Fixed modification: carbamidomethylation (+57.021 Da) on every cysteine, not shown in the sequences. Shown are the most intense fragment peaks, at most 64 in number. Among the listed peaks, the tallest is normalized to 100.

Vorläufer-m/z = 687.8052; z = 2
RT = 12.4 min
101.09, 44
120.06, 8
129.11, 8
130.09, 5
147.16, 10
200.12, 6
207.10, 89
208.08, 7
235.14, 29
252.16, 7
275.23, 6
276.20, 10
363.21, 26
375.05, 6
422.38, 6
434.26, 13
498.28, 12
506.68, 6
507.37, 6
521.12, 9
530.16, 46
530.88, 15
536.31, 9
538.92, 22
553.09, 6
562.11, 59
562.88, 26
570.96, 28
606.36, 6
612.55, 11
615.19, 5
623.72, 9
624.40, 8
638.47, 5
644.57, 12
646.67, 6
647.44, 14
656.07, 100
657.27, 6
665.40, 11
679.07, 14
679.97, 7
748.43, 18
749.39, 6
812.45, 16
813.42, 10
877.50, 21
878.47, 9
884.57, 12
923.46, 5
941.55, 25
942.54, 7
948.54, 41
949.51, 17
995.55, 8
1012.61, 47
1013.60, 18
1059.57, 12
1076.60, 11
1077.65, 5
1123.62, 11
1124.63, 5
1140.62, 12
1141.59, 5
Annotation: 147.16 = y1 +K, 275.23 = y2 +K, 422.38 = y3 +M[+15.9949], 536.31 = y4 +N, 665.40 = y5 +E, 812.45 = y6 +M[+15.9949], 941.55 = y7 +E, 1012.61 = y8 +A, 1140.62 = y9 +Q, 570.96 = y9^2, 644.57 = y10^2 +F, 235.14 = b2 +SF, 363.21 = b3 +Q, 434.26 = b4 +A, 129.11 = y1-H2O, 647.44 = y5-H2O, 923.46 = y7-H2O, 995.55 = y8-NH3, 1123.62 = y9-NH3, 207.10 = a2, 679.07 = prec-H2O^2, 120.06 = imm. F, 813.42 = y6 iso1, 942.54 = y7 iso1, 1013.60 = y8 iso1, 1124.63 = y9-NH3 iso1, 1141.59 = y9 iso1
ID: SFQAEM[+15.9949]ENM[+15.9949]KK [firm]
PTMs: oxidation on M6 and oxidation on M9 | Chemical formula: C56H91N15O21S2 | Monoisotopic mass: 1373.5955 Da | Error: +0.2 ppm | Intensity explained: 43% | Bond coverage: 10 of 10 | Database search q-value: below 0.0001 | Order not shown by the fragments: none

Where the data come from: Taxonomy: Toxoplasma gondii. Protein digestion was performed with trypsin. Spectra from Orbitrap Eclipse. Low-resolution MS/MS; allow 0.5 m/z on fragment masses.